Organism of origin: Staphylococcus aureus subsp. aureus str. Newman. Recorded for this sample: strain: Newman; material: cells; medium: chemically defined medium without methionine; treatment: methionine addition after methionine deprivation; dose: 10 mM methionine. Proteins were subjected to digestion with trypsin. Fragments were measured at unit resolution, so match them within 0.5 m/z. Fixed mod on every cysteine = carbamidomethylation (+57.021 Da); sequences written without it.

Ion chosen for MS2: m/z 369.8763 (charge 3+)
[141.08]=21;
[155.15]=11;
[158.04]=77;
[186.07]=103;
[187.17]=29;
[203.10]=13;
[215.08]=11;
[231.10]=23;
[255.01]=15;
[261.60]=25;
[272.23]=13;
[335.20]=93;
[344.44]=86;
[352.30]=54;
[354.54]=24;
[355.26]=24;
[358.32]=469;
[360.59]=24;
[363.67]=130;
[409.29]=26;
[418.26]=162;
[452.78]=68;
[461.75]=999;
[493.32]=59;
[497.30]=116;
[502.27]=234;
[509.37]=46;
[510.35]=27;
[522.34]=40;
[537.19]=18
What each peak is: y3 +HSR[+10.0083] (409.29), y4 +L (522.34), y7++ +VTI (418.26), y8++ +S (461.75), y9++ +A (497.30), b2 +NA (186.07), b4-NH3 (355.26), a2 (158.04)
Match: NASVTILHSR[+10.0083]
Confidence in the match: 0.99
Modified residues: a heavy SILAC label on R10 | Formula: C40[13C]6H80N12[15N]4O15 | Calculated mass: 1106.6072 Da | Explained intensity: 51% | Cleavages seen: 5 of 9 | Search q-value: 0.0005 | Protein: Bifunctional protein FolD (folD, A6QFS2) | Organism: Staphylococcus aureus | Measured neutral mass: 1106.607 Da | Order not shown by the fragments: V4-I6, H8-R10